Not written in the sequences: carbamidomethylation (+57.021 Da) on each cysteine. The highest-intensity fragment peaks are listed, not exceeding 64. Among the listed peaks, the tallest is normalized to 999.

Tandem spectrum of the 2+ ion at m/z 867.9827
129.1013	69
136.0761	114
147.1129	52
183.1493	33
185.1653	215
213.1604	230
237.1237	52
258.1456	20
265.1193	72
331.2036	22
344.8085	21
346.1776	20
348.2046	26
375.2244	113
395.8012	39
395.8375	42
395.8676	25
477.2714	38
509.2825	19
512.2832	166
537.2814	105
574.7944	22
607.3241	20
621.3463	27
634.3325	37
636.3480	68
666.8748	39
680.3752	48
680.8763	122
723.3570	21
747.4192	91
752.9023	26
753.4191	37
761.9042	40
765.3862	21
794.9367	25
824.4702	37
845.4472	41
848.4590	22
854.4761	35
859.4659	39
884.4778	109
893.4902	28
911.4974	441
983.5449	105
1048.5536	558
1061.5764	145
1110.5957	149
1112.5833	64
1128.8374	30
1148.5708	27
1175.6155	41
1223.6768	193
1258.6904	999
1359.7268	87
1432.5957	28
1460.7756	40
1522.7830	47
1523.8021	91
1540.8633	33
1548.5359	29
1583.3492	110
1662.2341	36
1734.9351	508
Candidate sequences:
1. IVYTPLHGTGALHVEK | 0.99
Mods: none | Formula: C80H127N21O22 | Precursor mass error: +2.5 ppm | Share of listed intensity explained: 65% | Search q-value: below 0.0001 | From protein: Phospho-sugar mutase (pgcA, A0A0B7H150) | Residues: 238-253 | Observed mass: 1733.951 Da
Interpreted peaks: 129.1013 -> y1-H2O, 136.0761 -> immonium Y, 147.1129 -> y1, 185.1653 -> a2, 213.1604 -> b2, 237.1237 -> int(YT-CO), 258.1456 -> y2-H2O, 265.1193 -> int(YT), 348.2046 -> int(PLH), 375.2244 -> y3, 477.2714 -> b4, 512.2832 -> y4, 680.3752 -> y13^2, 680.8763 -> b13^2, 752.9023 -> y14-H2O^2, 753.4191 -> y7, 761.9042 -> y14^2, 794.9367 -> b15^2, 824.4702 -> b7, 854.4761 -> y8, 859.4659 -> parent-NH3^2, 893.4902 -> y9-H2O, 911.4974 -> y9, 1048.5536 -> y10, 1110.5957 -> b11, 1223.6768 -> b12, 1258.6904 -> y12, 1359.7268 -> y13

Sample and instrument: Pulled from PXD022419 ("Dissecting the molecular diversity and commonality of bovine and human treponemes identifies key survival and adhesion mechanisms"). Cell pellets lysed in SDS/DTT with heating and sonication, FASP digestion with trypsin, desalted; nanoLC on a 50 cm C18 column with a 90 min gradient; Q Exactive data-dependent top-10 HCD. Sample conditions: organism: Treponema phagedenis; material: cell pellet. Digestion enzyme: trypsin. Spectrometer: Q Exactive.